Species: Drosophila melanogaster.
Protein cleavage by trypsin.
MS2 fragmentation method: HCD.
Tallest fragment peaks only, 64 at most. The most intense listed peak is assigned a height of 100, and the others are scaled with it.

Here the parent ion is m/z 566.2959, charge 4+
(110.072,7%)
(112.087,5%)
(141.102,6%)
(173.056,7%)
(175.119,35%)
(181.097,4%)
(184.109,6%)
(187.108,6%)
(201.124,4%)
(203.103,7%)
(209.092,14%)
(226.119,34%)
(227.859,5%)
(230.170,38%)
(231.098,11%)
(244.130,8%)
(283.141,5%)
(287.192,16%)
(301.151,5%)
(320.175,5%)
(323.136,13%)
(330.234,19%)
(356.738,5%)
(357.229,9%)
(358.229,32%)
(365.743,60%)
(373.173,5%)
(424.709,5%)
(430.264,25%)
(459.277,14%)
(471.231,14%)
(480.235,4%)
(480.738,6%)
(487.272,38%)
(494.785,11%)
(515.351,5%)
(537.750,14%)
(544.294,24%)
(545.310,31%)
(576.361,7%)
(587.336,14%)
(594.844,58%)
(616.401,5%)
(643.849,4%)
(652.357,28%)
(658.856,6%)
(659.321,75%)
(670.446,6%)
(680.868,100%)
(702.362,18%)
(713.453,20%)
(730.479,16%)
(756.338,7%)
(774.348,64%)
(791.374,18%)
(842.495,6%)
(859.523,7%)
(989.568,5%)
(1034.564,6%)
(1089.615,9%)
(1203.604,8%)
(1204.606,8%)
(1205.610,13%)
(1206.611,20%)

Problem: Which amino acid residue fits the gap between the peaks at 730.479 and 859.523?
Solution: Difference 129.044, in line with glutamate (E) (residue mass 129.043).

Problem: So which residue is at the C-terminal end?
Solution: Arginine, R.

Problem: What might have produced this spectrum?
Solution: GAEGDDK(tmt)GDVTEEPTK(tmt)R (prob. 99%)

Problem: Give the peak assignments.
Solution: 175.119 y(1), 730.479 y(4), 365.743 y(4)²⁺, 859.523 y(5), 430.264 y(5)²⁺, 494.785 y(6)²⁺, 1089.615 y(7), 545.310 y(7)²⁺, 594.844 y(8)²⁺, 652.357 y(9)²⁺, 680.868 y(10)²⁺, 480.235 b(8)²⁺, 537.750 b(9)²⁺, 515.351 y(2)-NH3, 616.401 y(3)-NH3, 713.453 y(4)-NH3, 356.738 y(4)-H2O²⁺, 357.229 y(4)-NH3²⁺, 842.495 y(5)-NH3, 643.849 y(9)-NH3²⁺, 471.231 b(8)-H2O²⁺, 173.056 int GD, 201.124 int VT, 203.103 int TE-CO, 231.098 int TE, 373.173 int GDVT, 112.087 imm R-NH3, 230.170 whole tag